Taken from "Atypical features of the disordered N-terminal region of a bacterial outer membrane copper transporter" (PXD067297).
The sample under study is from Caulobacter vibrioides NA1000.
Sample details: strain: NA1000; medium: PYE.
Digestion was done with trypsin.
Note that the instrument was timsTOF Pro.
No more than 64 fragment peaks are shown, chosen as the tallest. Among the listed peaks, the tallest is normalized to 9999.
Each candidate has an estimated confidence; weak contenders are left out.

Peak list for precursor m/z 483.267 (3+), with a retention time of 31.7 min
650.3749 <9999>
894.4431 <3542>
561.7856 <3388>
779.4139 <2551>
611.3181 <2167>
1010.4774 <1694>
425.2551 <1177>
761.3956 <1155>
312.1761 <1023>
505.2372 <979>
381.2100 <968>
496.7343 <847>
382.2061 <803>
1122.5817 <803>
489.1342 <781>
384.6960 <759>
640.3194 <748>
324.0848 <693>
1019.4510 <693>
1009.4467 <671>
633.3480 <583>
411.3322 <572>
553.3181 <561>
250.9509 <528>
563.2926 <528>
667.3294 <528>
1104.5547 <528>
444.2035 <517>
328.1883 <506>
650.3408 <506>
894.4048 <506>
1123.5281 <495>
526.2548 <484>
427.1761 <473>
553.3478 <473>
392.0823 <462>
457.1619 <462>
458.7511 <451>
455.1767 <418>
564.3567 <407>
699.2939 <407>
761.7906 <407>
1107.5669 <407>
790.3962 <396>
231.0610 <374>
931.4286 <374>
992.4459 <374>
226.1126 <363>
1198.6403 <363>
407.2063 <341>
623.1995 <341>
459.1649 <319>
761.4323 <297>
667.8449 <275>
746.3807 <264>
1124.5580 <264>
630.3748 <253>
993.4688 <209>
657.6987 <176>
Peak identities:
ion	m/z
y_2 +HR	312.1761
y_3 +I	425.2551
y_4 +Q	553.3181
y_5 +P	650.3749
y_6 +E	779.4139
y_7 +D	894.4431
y_8²⁺ +D	505.2372
y_9²⁺ +I	561.7856
y_10²⁺ +V	611.3181
y_11²⁺ +L	667.8449
y_5-NH3	633.3480
y_6-H2O	761.3956
y_6-H2O²⁺	381.2100
y_8-NH3	992.4459
y_8-NH3²⁺	496.7343
y_9-H2O	1104.5547
internal-DD	231.0610
internal-VID	328.1883
Call: ILVIDDEPQIHR
Posterior probability: 0.99
Mods: none
Chemical formula: C64H106N18O20
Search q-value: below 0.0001
From protein: Two-component response regulator kdpE (kdpE, A0A0H3C8M3)
Location: 8-19
Neutral mass: 1446.779 Da
Order not shown by the fragments: H11-R12